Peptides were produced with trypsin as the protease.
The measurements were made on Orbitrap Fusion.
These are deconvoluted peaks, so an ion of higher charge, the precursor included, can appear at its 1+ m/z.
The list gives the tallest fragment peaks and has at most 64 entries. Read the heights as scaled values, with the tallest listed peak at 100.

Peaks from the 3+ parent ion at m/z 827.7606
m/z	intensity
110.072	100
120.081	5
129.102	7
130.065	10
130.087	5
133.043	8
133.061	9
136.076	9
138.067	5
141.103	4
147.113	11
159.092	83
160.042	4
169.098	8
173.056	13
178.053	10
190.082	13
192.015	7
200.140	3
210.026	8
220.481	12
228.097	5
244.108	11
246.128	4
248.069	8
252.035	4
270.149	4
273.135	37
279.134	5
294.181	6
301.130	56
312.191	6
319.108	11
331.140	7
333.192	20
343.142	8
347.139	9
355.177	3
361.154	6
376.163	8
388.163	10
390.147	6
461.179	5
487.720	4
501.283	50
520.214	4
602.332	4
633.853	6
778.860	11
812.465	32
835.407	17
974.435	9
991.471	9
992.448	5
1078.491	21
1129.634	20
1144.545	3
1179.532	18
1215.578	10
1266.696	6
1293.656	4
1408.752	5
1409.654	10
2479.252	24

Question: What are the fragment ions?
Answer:
- y1, 147.113
- y2, 333.192
- y4, 501.283
- y5, 602.332
- y7, 812.465
- y10, 1129.634
- y11, 1266.696
- y11^2+, 633.853
- b2, 301.130
- b10, 974.435
- b10^2+, 487.720
- b12, 1144.545
- b13, 1215.578
- b15, 1409.654
- b16^2+, 778.860
- b17^2+, 835.407
- y1-H2O, 129.102
- y1-NH3, 130.087
- a2, 273.135
- int PA-CO, 141.103
- int PA, 169.098
- int PLT-H2O, 294.181
- int PLT, 312.191
- int PAW, 355.177
- immonium H, 110.072
- immonium F, 120.081
- immonium Y, 136.076
- immonium W, 159.092

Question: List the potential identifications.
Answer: HYGGTTTNAAVAAHGFIPLTPAWK (prob. 0.99)